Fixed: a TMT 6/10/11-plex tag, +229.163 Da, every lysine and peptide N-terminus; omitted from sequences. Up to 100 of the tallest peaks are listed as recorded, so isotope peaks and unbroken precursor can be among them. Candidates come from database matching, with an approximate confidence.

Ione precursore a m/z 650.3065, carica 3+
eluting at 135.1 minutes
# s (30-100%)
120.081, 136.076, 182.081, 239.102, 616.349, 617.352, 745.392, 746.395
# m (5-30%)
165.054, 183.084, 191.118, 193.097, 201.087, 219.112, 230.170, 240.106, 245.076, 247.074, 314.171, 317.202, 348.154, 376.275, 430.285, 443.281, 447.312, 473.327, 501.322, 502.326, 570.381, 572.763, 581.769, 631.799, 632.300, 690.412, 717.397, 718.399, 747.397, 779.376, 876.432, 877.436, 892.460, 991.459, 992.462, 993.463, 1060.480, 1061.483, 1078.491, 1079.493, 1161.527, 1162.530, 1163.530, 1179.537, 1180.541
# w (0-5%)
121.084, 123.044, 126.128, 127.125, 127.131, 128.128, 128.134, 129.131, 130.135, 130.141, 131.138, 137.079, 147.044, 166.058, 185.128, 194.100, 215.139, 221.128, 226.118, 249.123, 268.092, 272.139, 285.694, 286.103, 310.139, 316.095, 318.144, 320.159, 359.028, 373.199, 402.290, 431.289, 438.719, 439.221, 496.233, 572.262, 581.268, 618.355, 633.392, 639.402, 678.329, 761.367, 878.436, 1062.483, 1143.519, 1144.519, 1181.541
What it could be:
  SLADEMDSTFAELAGY [0.99]
Modified residues: only the fixed ones
Monoisotopic mass: 1947.8975 Da
Precursor mass error: +0.1 ppm
Intensity explained: 78%
Cleavages seen: 12 of 15
Explained peaks: 120.081 -> F immonium | 121.084 -> F immonium isotope | 126.128 -> reporter ion | 127.125 -> reporter ion | 127.131 -> reporter ion | 128.128 -> reporter ion | 128.134 -> reporter ion | 129.131 -> reporter ion | 130.135 -> reporter ion | 130.141 -> reporter ion | 131.138 -> reporter ion | 136.076 -> Y immonium | 137.079 -> Y immonium isotope | 182.081 -> y1 | 183.084 -> y1 isotope | 185.128 -> internal-LA | 191.118 -> internal-FA-CO | 201.087 -> internal-AE | 219.112 -> internal-FA | 221.128 -> internal-TF-CO | 230.170 -> tag ion | 239.102 -> y2 | 240.106 -> y2 isotope | 245.076 -> internal-DE | 247.074 -> internal-MD | 249.123 -> internal-TF | 310.139 -> y3 | 314.171 -> internal-AEL | 317.202 -> b1 | 320.159 -> internal-TFA | 348.154 -> internal-FAE | 402.290 -> a2 | 430.285 -> b2 | 431.289 -> b2 isotope | 473.327 -> a3 | 501.322 -> b3 | 502.326 -> b3 isotope | 616.349 -> b4 | 617.352 -> b4 isotope | 618.355 -> b4 2nd isotope | 717.397 -> a5 | 718.399 -> a5 isotope | 745.392 -> b5 | 746.395 -> b5 isotope | 747.397 -> b5 2nd isotope | 876.432 -> b6 | 877.436 -> b6 isotope | 878.436 -> b6 2nd isotope | 991.459 -> b7 | 992.462 -> b7 isotope | 993.463 -> b7 2nd isotope | 1060.480 -> b8-H2O | 1061.483 -> b8-H2O isotope | 1062.483 -> b8-H2O 2nd isotope | 1078.491 -> b8 | 1079.493 -> b8 isotope | 1161.527 -> b9-H2O | 1162.530 -> b9-H2O isotope | 1163.530 -> b9-H2O 2nd isotope | 1179.537 -> b9 | 1180.541 -> b9 isotope | 1181.541 -> b9 2nd isotope

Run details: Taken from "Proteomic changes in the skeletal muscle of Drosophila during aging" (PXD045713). Organism(s): Drosophila melanogaster. Proteolytic enzyme: trypsin. The mass spectrometer used was Orbitrap Fusion, with HCD as the fragmentation method.